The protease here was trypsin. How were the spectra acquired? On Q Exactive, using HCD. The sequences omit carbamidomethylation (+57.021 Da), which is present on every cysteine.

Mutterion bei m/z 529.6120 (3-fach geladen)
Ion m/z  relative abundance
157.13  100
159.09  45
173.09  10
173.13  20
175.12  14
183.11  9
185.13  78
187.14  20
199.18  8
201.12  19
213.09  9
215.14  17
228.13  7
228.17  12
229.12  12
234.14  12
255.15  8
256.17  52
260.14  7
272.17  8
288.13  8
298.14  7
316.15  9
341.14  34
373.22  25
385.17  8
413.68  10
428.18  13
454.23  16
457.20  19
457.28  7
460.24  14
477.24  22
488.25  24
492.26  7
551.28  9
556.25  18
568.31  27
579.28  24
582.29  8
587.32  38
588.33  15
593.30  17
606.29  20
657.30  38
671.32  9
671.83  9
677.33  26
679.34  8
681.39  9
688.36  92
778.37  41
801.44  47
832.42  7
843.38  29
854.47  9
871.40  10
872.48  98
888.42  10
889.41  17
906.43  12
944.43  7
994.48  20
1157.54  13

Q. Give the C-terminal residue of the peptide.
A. Lysine (K).

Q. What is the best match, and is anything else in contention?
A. KVPDQLQTAEGWSK [99%]

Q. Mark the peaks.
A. 159.09 (imm(W)) | 778.37 (y7) | 341.14 (PDQ internal) | 568.31 (b5) | 677.33 (y6) | 477.24 (y4) | 606.29 (y5) | 889.41 (y8-17) | 454.23 (PDQL internal) | 906.43 (y8) | 234.14 (y2) | 228.17 (b2) | 888.42 (y8-18) | 681.39 (b6) | 551.28 (b5-17) | 671.83 (y12-18^2 iso1) | 671.32 (y12-18^2) | 582.29 (PDQLQ internal)
Probably co-isolated: AIALTVDTPR (2+, m/z 528.81): 175.12 (y1) | 185.13 (b2) | 256.17 (b3) | 272.17 (y2) | 373.22 (y3) | 488.25 (y4) | 587.32 (y5) | 688.36 (y6) | 801.44 (y7) | 872.48 (y8)